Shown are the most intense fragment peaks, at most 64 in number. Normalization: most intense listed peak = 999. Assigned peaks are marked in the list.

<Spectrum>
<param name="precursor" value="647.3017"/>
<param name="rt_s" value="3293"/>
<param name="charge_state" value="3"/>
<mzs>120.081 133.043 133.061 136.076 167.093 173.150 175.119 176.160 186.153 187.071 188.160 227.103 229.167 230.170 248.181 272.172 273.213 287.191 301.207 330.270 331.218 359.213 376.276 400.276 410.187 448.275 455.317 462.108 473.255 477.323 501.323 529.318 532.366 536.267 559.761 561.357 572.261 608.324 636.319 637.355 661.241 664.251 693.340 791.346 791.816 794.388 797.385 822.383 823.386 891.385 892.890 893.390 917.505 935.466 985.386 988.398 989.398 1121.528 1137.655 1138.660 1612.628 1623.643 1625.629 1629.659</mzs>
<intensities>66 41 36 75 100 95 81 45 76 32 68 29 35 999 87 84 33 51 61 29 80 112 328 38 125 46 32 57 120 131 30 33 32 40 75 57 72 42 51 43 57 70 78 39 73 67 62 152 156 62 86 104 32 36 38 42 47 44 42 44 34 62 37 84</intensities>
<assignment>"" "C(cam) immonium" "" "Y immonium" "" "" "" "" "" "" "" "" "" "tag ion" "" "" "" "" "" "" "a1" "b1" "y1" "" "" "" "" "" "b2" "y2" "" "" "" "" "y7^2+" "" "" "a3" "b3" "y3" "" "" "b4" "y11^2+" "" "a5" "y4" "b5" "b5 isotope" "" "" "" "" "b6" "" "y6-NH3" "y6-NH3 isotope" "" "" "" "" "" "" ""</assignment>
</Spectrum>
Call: (+229.16)-ENYGELADC(+57.02)C(+57.02)TK(+229.16), carrying a sodium ion in place of a proton (+21.982 Da) at an undetermined site (90%)
Taxon: Mus musculus
Precursor neutral mass: 1938.883 Da

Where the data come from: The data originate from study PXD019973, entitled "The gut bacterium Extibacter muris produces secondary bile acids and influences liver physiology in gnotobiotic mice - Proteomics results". Organism: Mus musculus. Sample conditions: material: liver. Cleavage enzyme: trypsin. The experiment used Q Exactive HF as its mass spectrometer.